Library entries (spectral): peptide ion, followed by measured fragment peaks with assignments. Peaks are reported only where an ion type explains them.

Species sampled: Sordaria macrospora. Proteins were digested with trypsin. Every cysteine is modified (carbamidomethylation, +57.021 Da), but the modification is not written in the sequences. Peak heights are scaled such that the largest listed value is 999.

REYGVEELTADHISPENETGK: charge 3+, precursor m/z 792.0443
186.124	58	y2-H2O+
204.134	189	y2+
223.155	44	internal-HI-CO
251.149	56	internal-HI
305.181	203	y3+
434.222	44	y4+
548.268	123	y5+
605.309	102	b5+
734.349	157	b6+
774.363	523	y7+
786.374	152	prec-NH3+++
843.383	111	y8-H2O+
861.394	982	y8+
863.390	400	b7+
974.478	423	y9+
976.469	173	b8+
1035.971	82	y19-H2O++
1059.503	39	b9-H2O+
1077.515	150	b9+
1111.540	208	y10+
1148.551	125	b10+
1226.566	54	y11+
1263.590	999	b11+
1372.646	215	a12+
1400.643	567	b12+
1485.727	41	a13+
1513.723	217	b13+
1583.750	50	b14-NH3+
1600.755	230	b14+
1826.849	133	b16+
Assignment confidence: confident

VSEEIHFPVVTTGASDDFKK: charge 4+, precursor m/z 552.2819
159.077	84	internal-TG
159.113	215	a2+
169.133	86	internal-PV-CO
187.108	177	b2+
197.129	87	internal-PV
217.082	112	internal-SE
275.209	99	y2+
276.171	71	internal-FK
285.134	96	internal-HF
346.124	77	internal-SEE
422.276	181	y3+
509.237	80	internal-EEIH
537.303	158	y4+
652.333	108	y5+
739.362	502	y6+
810.401	291	y7+
842.401	134	b7+
849.403	76	y8-H2O+
867.419	999	y8+
939.453	540	b8+
968.473	586	y9+
1038.526	463	b9+
1069.511	599	y10+
1168.583	79	y11+
Assignment confidence: confident

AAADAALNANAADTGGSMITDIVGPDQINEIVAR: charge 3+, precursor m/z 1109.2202
246.156	59	y2+
258.109	22	internal-AAD
270.108	19	internal-GPD
329.145	29	b4+
330.167	17	internal-ITD
345.224	58	y3+
400.183	44	b5+
458.308	39	y4+
471.220	51	b6+
584.305	58	b7+
681.316	31	b8-NH3+
698.340	26	b8+
701.398	82	y6+
769.391	44	b9+
814.478	51	y7+
883.419	19	b10+
937.433	27	b11-NH3+
942.544	81	y8+
954.457	44	b11+
1025.492	17	b12+
1026.495	18	b12+ M+1
1057.550	29	y9+
1140.512	24	b13+
1154.616	466	y10+
1194.612	39	y11-NH3+
1211.639	999	y11+
1310.714	148	y12+
1311.707	238	y12+ M+1
1423.787	17	y13+
1424.644	35	b17-H2O+
1639.861	32	y15+
Assignment confidence: confident

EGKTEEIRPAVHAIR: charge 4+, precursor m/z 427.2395
157.134	45	internal-AI-CO
169.097	52	internal-PA
175.119	235	y1+
185.128	47	internal-AI
203.103	68	internal-TE-CO
231.098	52	internal-TE
288.202	180	y2+
359.240	999	y3+
382.231	59	y7++
398.202	67	b4-H2O+
438.280	48	internal-IRPA
451.768	57	y8-NH3++
463.242	58	b8-H2O++
464.596	101	y12+++
496.298	752	y4+
516.825	100	y9++
527.247	48	b5-H2O+
656.290	90	b6-H2O+
696.386	131	y12++
763.457	73	y7+
1032.641	462	y9+
1093.568	563	b10-H2O+
1161.685	337	y10+
1192.630	433	b11-H2O+
1290.724	242	y11+
Assignment confidence: confident